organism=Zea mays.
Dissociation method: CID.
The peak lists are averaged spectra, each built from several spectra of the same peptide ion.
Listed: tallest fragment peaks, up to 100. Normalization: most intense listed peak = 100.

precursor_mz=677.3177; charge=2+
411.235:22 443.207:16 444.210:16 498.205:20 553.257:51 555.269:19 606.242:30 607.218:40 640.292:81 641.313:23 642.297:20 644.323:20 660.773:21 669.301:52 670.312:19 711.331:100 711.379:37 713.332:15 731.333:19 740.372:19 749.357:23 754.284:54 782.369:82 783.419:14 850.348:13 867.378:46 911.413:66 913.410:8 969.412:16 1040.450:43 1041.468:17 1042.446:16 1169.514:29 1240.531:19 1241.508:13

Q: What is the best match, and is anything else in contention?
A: LAEEEAASYQSR, probability 0.99

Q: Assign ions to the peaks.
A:
443.207 b4
553.257 y4
640.292 y5
711.331 y6
782.369 y7
911.413 y8
1040.450 y9
1041.468 y9 isotope
1169.514 y10
1240.531 y11